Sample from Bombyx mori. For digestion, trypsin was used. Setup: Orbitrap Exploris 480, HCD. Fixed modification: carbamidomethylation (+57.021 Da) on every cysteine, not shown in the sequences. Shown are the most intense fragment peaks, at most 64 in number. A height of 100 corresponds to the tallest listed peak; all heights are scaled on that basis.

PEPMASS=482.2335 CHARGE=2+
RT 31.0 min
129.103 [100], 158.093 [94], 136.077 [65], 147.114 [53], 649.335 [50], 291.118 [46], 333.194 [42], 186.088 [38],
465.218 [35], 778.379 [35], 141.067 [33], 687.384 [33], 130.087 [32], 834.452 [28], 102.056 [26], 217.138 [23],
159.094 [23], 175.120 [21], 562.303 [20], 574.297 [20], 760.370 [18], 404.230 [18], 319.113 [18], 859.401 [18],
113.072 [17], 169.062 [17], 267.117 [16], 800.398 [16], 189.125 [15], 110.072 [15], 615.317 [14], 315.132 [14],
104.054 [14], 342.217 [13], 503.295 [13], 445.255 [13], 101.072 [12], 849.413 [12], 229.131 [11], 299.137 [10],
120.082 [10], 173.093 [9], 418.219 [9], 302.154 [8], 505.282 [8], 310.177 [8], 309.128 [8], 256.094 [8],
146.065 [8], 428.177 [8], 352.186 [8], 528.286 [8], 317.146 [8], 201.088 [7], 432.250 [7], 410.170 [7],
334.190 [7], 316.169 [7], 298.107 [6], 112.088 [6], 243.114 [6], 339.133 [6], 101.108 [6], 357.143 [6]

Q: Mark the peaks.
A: 101.11 immonium K, 102.06 immonium E, 129.10 y1-H2O+, 130.09 y1-NH3+, 147.11 y1+, 158.09 a2+, 159.09 immonium W, 169.06 b2-NH3+, 186.09 b2+, 298.11 b3-NH3+, 315.13 b3+, 316.17 y2-NH3+, 317.15 SGTA internal, 333.19 y2+, 404.23 y3+, 505.28 y4+, 562.30 y5+, 649.34 y6+, 760.37 y7-H2O+, 778.38 y7+, 849.41 y8+

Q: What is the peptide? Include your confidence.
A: NAESGTAWK, high, 99%
Probable second peptide in the scan: KFIEAAQR (2+, m/z 481.78): 175.12 y1+, 445.26 y4+, 574.30 y5+, 687.38 y6+, 834.45 y7+